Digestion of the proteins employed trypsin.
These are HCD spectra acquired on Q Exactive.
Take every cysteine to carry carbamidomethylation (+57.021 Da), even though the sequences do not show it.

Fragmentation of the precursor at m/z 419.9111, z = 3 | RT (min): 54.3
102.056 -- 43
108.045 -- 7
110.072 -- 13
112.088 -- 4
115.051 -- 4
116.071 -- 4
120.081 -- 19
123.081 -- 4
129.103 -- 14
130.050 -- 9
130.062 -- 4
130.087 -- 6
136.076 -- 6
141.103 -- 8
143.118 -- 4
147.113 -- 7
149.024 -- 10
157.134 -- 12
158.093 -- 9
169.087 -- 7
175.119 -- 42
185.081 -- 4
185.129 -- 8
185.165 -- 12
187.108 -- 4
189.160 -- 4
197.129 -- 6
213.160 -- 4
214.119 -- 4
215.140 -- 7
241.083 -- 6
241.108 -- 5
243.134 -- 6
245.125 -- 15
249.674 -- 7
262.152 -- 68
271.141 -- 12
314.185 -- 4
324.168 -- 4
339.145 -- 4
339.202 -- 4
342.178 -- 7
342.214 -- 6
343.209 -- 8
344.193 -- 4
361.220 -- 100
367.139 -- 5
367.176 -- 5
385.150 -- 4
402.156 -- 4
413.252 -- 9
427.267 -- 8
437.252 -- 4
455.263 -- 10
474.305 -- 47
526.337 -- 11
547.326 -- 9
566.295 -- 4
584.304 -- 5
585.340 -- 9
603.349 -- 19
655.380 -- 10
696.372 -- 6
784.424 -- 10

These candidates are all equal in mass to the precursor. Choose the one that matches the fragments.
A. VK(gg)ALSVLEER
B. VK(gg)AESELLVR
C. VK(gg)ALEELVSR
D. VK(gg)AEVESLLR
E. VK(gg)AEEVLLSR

Choice C, VK(gg)ALEELVSR.

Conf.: 99%
Peak identities: 361.22 y3; 262.15 y2; 474.31 y4; 102.06 immonium E; 175.12 y1; 603.35 y5; 245.13 y2-NH3; 157.13 AL-CO internal; 185.17 LV-CO internal; 526.34 b4; 655.38 b5; 784.42 b6; 158.09 y1-NH3; 413.25 b3; 585.34 y5-H2O; 185.13 AL internal; 343.21 y3-H2O; 427.27 K(gg)AL internal; 215.14 LE-CO internal; 243.13 LE internal; 342.21 b2; 213.16 LV internal; 344.19 y3-NH3; 187.11 VS internal; 112.09 immonium R-NH3; 314.19 K(gg)A internal